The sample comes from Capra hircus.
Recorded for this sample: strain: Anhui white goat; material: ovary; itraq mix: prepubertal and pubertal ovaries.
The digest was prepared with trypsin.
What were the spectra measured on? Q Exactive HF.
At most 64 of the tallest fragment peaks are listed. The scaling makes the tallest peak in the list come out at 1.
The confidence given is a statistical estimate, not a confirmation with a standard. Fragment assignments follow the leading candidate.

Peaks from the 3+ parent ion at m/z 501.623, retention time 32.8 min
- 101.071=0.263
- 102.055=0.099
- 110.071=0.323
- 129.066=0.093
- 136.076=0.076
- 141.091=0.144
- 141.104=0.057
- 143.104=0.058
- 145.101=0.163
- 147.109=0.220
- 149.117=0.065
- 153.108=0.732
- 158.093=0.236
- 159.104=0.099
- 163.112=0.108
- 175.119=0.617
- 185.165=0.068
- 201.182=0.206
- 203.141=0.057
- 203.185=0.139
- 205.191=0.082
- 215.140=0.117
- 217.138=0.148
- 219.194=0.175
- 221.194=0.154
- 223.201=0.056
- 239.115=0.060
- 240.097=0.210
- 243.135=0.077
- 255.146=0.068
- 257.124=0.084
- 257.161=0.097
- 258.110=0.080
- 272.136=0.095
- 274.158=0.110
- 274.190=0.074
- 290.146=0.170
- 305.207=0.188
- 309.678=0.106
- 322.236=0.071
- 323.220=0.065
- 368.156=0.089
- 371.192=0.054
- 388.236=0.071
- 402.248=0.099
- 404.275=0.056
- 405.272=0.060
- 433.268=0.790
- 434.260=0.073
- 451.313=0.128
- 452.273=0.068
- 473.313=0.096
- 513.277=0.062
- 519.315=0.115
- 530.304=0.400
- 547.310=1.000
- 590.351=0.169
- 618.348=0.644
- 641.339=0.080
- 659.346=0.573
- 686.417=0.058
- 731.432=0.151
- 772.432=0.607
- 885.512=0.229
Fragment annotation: 175.119: y1+, 274.190: y2+, 402.248: y3+, 530.304: y4+, 659.346: y5+, 772.432: y6+, 885.512: y7+, 433.268: b1+, 547.310: b2+, 618.348: b3+, 731.432: b4+, 158.093: y1-NH3+, 257.161: y2-NH3+, 513.277: y4-NH3+, 641.339: y5-H2O+, 434.260: y7-H2O++, 405.272: a1+, 519.315: a2+, 590.351: a3+, 215.140: LE-CO internal, 240.097: EQ-H2O internal, 243.135: LE internal, 257.124: QQ internal, 258.110: EQ internal, 371.192: LEQ internal, 101.071: Q immonium, 102.055: E immonium
Assignment: [+304.2054]-QNALLEQQVR
Posterior probability: 99%
Modified residues: an iTRAQ 8-plex tag on the N-terminus; Molecular formula: C57[13C]7H111N20[15N]O20; Intensity explained: 60%; Protein's organism: Capra hircus; Precursor neutral mass: 1501.847 Da; Order taken from the database: none